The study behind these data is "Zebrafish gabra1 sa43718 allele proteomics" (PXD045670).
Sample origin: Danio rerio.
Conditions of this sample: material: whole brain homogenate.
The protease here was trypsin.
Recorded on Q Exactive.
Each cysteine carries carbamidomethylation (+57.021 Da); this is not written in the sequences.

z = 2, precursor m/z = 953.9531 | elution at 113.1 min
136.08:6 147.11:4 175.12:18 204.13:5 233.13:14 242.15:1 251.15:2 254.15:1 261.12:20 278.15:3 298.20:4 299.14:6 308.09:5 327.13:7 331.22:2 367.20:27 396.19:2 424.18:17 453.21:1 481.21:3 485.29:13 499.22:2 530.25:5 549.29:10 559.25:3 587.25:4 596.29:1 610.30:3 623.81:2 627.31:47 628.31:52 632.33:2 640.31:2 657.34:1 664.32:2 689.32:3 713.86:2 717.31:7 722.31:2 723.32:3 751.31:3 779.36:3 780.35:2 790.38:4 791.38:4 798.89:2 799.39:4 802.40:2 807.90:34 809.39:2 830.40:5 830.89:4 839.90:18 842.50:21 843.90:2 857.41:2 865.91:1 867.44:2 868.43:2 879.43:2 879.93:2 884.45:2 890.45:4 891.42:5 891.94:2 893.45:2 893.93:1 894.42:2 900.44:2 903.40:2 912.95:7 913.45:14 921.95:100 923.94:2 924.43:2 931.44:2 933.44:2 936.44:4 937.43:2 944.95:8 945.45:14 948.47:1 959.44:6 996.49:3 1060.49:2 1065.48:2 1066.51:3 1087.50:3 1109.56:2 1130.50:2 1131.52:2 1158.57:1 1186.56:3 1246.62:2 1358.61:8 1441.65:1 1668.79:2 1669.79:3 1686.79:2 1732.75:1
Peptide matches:
1. IDSTYHLEQVGDAM(ox)RR 90%
PTMs: oxidation on M14 | Mass error: -4.5 ppm | Intensity explained: 42% | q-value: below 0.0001 | Order not fixed by the main ion series: I1-D2, S3-H6, V10-G11, A13-M14
Peaks accounted for:
m/z 136.08: imm(Y)
m/z 175.12: y1
m/z 331.22: y2
m/z 485.29: y4-CH4SO
m/z 530.25: y9-H2O++
m/z 549.29: y4
m/z 657.34: y6-CH4SO
m/z 664.32: y5
m/z 689.32: a6
m/z 717.31: b6
m/z 802.40: y7-H2O
m/z 807.90: y14-CH4SO++
m/z 830.40: b7
m/z 830.89: y14-H2O++
m/z 839.90: y14++
m/z 921.95: precursor-CH4SO++
m/z 931.44: y8-NH3
m/z 944.95: precursor-H2O++
m/z 945.45: precursor-NH3++
m/z 948.47: y8
m/z 959.44: b8
m/z 1060.49: y9-NH3
m/z 1087.50: b9
m/z 1358.61: b12
m/z 1668.79: b15-CH4SO
m/z 1669.79: b15-CH4SO M+1